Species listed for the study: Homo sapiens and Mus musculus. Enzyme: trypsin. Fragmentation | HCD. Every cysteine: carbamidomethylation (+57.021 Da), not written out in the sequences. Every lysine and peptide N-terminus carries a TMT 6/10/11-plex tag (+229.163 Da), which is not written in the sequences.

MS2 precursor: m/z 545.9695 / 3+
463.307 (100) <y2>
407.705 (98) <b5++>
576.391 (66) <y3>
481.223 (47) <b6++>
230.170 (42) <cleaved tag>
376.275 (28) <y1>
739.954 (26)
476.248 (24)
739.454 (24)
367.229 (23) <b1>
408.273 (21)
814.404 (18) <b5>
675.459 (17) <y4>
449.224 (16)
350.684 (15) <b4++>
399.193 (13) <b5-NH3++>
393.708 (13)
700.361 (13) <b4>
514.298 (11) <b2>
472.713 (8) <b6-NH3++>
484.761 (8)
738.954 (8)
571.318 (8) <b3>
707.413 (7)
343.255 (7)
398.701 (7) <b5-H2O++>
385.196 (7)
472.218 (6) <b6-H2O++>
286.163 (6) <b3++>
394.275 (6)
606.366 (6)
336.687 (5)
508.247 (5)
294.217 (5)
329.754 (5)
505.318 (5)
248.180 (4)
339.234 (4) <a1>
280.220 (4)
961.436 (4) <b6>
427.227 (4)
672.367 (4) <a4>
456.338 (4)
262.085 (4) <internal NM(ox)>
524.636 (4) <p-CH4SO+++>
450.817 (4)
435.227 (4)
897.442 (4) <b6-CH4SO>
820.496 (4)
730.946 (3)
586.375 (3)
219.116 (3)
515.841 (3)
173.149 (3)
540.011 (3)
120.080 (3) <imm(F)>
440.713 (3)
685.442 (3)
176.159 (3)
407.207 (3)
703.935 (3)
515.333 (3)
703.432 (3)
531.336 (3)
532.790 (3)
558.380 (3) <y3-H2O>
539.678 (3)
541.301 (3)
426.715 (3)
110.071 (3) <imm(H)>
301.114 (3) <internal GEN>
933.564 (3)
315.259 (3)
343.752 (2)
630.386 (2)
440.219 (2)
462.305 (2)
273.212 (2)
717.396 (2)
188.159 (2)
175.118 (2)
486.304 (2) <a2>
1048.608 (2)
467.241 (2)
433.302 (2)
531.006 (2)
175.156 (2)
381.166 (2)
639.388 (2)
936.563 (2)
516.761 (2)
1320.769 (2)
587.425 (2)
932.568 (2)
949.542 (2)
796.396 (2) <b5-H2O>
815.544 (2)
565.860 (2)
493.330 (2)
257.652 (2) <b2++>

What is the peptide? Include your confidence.
HFGENM(ox)VISK
ID confidence: 0.99